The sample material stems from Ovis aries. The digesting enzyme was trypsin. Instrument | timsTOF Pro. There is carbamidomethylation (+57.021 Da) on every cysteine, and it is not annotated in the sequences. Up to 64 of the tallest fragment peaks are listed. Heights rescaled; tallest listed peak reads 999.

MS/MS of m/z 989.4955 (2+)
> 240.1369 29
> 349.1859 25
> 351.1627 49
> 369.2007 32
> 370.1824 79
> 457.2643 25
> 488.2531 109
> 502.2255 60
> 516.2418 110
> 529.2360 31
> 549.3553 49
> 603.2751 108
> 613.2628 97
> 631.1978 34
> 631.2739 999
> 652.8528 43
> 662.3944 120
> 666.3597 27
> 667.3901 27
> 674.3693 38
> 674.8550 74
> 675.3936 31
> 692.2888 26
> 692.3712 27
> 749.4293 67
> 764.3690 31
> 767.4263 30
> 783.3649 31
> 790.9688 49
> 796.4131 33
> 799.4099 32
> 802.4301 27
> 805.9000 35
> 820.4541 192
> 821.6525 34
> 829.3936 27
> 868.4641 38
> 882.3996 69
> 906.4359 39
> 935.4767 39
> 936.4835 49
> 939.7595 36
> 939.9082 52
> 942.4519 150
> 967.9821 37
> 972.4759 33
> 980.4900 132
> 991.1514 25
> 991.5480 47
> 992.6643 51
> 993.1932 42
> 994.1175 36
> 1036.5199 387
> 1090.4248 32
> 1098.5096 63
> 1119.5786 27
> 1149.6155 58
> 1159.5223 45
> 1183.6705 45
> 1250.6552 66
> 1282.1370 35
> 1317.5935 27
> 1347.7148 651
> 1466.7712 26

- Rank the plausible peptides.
  (-17.03)-QKEFDPTITDASLSLSSR (0.99)

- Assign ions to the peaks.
  240.1369: b(2), 349.1859: y(3), 351.1627: b(3)-H2O, 488.2531: a(4), 516.2418: b(4), 603.2751: a(5), 613.2628: b(5)-H2O, 631.2739: b(5), 662.3944: y(6), 674.3693: y(13)^2+, 749.4293: y(7), 796.4131: y(15)-H2O^2+, 802.4301: y(8)-H2O, 820.4541: y(8), 935.4767: y(9), 942.4519: b(8), 980.4900: precursor-H2O^2+, 1036.5199: y(10), 1149.6155: y(11), 1250.6552: y(12), 1347.7148: y(13)

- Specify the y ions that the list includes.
  y3, y6, y7, y8, y9, y10, y11, y12 and y13.

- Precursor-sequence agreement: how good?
  m/z (calc) = 989.4918; error = +3.7 ppm.

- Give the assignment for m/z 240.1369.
  m/z 240.1369 is assigned as b(2), that is, the first 2 residues (QK), charge 1+.

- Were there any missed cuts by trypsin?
  1 left uncut: after K2.